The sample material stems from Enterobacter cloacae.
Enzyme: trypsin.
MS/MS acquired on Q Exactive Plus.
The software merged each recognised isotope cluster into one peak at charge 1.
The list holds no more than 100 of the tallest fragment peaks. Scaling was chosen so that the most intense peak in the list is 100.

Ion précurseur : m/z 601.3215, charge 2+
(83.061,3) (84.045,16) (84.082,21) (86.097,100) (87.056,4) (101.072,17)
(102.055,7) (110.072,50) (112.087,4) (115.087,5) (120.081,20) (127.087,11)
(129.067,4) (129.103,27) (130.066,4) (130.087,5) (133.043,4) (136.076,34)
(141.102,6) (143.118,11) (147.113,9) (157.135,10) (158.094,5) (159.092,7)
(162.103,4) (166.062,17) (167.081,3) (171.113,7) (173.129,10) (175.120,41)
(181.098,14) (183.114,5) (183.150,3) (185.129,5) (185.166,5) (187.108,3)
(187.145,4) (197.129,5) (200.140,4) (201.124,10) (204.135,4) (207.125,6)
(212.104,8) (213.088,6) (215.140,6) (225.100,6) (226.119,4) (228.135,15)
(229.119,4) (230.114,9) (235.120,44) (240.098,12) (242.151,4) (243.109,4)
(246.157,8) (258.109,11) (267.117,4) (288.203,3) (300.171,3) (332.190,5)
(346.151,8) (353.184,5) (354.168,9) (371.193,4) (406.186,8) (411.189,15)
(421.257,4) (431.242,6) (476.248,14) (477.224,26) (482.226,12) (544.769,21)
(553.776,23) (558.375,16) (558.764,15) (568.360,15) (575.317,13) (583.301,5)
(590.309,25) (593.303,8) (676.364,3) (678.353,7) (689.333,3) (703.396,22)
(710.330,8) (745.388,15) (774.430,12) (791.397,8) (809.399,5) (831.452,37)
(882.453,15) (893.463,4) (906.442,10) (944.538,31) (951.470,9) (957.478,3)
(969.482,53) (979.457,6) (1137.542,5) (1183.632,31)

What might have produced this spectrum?
QELGALIAAC(+57.02)R
Estimated probability: 0.99

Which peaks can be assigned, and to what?
175.120,y1
406.186,y3
477.224,y4
590.309,y5
703.396,y6
774.430,y7
831.452,y8
944.538,y9
258.109,b2
371.193,b3
158.094,y1-NH3
240.098,b2-H2O
353.184,b3-H2O
354.168,b3-NH3
411.189,b4-NH3
482.226,b5-NH3
101.072,a1
230.114,a2
242.151,internal LGA
84.045,imm(E-H2O)
86.097,imm(L/I)
102.055,imm(E)
112.087,imm(R-NH3)
133.043,imm(C(cam))